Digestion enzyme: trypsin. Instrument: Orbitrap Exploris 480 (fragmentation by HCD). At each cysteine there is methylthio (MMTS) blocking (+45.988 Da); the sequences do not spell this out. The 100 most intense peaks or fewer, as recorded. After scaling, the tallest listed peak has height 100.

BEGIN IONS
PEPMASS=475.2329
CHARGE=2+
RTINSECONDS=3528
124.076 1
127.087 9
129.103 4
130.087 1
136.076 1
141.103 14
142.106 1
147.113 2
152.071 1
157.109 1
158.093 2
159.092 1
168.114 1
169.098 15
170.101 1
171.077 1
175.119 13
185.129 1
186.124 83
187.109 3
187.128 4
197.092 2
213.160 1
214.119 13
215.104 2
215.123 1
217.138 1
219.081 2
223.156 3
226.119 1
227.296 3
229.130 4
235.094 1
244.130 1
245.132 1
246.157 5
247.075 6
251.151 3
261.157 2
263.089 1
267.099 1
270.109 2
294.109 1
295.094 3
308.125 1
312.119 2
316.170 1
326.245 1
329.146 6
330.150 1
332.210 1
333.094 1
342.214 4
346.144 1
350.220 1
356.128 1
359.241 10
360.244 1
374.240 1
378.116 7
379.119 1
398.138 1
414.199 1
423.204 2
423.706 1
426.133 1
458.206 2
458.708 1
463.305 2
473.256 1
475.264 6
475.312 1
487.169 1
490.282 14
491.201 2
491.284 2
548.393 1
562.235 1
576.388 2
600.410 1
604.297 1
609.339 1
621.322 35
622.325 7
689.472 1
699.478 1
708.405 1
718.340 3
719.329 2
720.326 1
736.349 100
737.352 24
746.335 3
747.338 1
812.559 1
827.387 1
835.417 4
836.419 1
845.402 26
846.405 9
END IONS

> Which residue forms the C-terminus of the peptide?
Arginine (R).

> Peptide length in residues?
8 residues.

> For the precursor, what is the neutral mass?
By the relation M = (m/z − 1.00728) × 2, M is 948.451 Da.

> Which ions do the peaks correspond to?
y1 175.119, y2 246.157, y3 359.241, y4 490.282, y5 621.322, y6 736.349, y7 835.417, b2 214.119, b3 329.146, y1-H2O 157.109, y1-NH3 158.093, y2-NH3 229.130, y3-NH3 342.214, y4-NH3 473.256, y5-NH3 604.297, y6-H2O 718.340, y6-NH3 719.329, b2-NH3 197.092, b3-NH3 312.119, a2 186.124, int. LA 185.129, int. VD-CO 187.109, int. VD 215.104, int. ML-CO 217.138, int. DM-CO 219.081, int. MM-CO 235.094, int. ML 245.132, int. DM 247.075, int. MM 263.089, int. MLA 316.170, int. VDM 346.144, int. DMM 378.116, int. DMML 491.201, a2 isotope 187.128, b2 isotope 215.123, b3 isotope 330.150, y3 isotope 360.244, int. DMM isotope 379.119, y4 isotope 491.284, y5 isotope 622.325, y6-NH3 isotope 720.326, y6 isotope 737.352, y7 isotope 836.419

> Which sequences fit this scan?
NVDMMLAR
Probability correct: 99%

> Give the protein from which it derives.
Phragmoplastin DRP1E (DRP1E, Q9FNX5), residues 257 to 264 (shared; other genes: 2).

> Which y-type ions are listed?
y1, y2, y3, y4, y5, y6 and y7.

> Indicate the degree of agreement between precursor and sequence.
Calculated m/z: 475.2333; error: -0.9 ppm.